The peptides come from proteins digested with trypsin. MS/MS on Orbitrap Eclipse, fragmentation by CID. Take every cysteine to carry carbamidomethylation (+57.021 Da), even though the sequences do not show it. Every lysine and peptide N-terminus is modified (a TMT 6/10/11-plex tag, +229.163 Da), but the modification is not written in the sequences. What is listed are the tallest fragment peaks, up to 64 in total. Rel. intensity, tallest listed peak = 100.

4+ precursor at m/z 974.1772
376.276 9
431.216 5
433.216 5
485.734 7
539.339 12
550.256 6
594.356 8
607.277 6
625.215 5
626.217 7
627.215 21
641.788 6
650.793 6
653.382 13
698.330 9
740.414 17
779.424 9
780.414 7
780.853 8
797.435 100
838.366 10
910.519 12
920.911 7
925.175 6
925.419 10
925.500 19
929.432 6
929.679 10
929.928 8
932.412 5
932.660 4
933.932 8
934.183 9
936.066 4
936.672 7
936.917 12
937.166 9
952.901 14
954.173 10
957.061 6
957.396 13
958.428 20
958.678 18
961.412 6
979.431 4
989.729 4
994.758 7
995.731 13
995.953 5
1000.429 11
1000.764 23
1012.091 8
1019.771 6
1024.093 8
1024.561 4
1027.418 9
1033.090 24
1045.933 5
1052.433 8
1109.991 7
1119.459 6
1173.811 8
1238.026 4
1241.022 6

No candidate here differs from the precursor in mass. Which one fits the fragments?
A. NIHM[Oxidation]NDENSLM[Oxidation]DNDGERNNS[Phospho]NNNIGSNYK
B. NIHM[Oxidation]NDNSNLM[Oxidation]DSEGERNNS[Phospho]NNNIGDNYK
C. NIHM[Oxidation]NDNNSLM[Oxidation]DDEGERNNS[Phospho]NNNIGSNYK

Answer: A

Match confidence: confident
Peak annotations: 797.435 y5; 1033.090 b24+++; 958.428 y14-NH3++; 740.414 y4; 952.901 b14++; 653.382 y3; 539.339 y2; 910.519 y6; 838.366 b12++; 779.424 y5-H2O; 376.276 y1; 698.330 b10-H2O++; 594.356 b3; 780.853 b11++; 1109.991 y17++; 780.414 y5-NH3; 485.734 b6++; 1241.022 y19++; 650.793 b9++; 607.277 b8++; 550.256 b7++; 641.788 b9-H2O++; 1045.933 b16++; 1238.026 b19++; 1024.561 y7